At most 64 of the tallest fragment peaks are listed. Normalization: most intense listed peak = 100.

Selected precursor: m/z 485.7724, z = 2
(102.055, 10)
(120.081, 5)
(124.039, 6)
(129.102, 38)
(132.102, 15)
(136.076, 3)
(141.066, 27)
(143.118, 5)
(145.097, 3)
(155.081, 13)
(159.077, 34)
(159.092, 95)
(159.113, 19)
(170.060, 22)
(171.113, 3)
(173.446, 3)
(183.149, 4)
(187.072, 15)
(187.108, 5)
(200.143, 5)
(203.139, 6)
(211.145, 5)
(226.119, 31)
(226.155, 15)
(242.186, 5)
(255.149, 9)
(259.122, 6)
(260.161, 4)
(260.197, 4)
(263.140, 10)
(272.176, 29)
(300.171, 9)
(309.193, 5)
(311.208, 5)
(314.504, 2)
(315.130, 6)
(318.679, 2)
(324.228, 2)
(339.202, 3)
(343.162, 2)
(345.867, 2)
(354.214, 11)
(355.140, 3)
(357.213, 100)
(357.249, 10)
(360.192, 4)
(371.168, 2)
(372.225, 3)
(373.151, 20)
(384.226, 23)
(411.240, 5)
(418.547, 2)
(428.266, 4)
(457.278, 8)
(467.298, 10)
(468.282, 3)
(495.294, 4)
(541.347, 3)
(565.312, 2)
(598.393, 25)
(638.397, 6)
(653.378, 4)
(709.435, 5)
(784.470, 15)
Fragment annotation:
y1+ +I: 132.10
y2+ +A: 203.14
y3+ +G: 260.16
y4+ +P: 357.21
y6+ +IK: 598.39
y7+ +W: 784.47
b2+ +GE: 187.07
b3+ +W: 373.15
y4-H2O+: 339.20
y5-NH3+: 468.28
y7-NH3++: 384.23
b3-H2O+: 355.14
a2+: 159.08
int PG: 155.08
int PGA: 226.12
int KP: 226.16
int IK: 242.19
int WI-CO: 272.18
int WI: 300.17
int KPGA: 354.21
int WIK: 428.27
Imm-E: 102.06
Imm-W: 159.09
Likeliest peptide: GEWIKPGAI
Probability: 0.99
PTMs: none; Formula: C46H71N11O12; Calculated monoisotopic mass: 969.5284 Da; Mass error: +1.9 ppm; Matched intensity: 64%; From protein: C-1-tetrahydrofolate synthase, cytoplasmic (MTHFD1, P11586); Location: 224-232; Order not fixed by the main ion series: G1-E2, I4-K5

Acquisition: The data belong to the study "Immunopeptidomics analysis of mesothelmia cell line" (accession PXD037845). The sample derives from Homo sapiens. There was no protease digestion in this experiment. The mass spectrometer used for acquisition was Orbitrap Fusion.